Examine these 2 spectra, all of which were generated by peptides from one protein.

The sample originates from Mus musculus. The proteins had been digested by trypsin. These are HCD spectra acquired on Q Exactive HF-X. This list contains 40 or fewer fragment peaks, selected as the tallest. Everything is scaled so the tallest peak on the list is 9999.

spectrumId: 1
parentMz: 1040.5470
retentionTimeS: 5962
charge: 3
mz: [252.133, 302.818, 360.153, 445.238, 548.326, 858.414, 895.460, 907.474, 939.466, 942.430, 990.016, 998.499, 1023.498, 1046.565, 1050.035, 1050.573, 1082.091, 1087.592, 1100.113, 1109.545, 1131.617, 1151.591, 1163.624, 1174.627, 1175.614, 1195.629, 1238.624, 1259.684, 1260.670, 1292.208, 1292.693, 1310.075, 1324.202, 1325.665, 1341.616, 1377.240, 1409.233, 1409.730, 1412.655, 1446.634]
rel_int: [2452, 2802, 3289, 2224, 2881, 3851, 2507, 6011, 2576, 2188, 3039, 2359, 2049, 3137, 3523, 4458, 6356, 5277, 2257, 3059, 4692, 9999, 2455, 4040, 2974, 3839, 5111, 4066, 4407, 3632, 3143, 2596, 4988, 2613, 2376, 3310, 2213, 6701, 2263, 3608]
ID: SSQGLEQQVAITRLEQISPFPFDLIM[Oxidation]R
Probability correct: 0.99
What each peak is: 360.153 -> b4, 445.238 -> y7-H2O 2+, 548.326 -> y4, 907.474 -> y7, 939.466 -> b9-H2O, 990.016 -> y16 2+, 1046.565 -> y17 2+, 1082.091 -> y18 2+, 1087.592 -> y9-CH4SO, 1131.617 -> y19 2+, 1151.591 -> y9, 1174.627 -> y10-CH4SO, 1195.629 -> y20 2+, 1238.624 -> y10, 1259.684 -> y21 2+, 1292.208 -> y22-CH4SO 2+, 1324.202 -> y22 2+, 1409.233 -> y24 2+, 1409.730 -> y24 2+ M+1

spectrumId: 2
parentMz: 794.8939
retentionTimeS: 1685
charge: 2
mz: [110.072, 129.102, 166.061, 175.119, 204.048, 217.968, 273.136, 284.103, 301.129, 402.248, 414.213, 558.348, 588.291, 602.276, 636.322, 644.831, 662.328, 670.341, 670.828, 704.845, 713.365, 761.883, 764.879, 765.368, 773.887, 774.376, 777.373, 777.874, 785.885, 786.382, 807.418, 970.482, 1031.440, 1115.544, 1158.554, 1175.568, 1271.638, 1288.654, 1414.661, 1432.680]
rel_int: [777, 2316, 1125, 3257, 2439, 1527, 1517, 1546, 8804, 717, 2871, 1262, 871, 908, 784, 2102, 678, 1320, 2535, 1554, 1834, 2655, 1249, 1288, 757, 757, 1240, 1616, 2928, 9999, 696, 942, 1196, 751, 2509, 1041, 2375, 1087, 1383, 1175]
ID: YHLGMYHERINR
Probability correct: 0.99
What each peak is: 110.072 -> imm H, 175.119 -> y1, 273.136 -> a2, 301.129 -> b2, 402.248 -> y3, 414.213 -> b3, 558.348 -> y4, 588.291 -> y9 2+, 602.276 -> b5, 636.322 -> y10-NH3 2+, 644.831 -> y10 2+, 704.845 -> y11-NH3 2+, 713.365 -> y11 2+, 785.885 -> precursor-H2O 2+, 786.382 -> precursor-NH3 2+, 807.418 -> y6-NH3, 970.482 -> y7-NH3, 1031.440 -> b8, 1158.554 -> y9-NH3, 1175.568 -> y9, 1271.638 -> y10-NH3, 1288.654 -> y10, 1414.661 -> b11

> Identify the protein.
2-oxoglutarate dehydrogenase-like, mitochondrial (Ogdhl, E9Q7L0).

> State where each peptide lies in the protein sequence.
YHLGMYHERINR (355-366), SSQGLEQQVAITRLEQISPFPFDLIMR (922-948).

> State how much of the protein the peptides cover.
39 of 1029 residues; coverage 4%.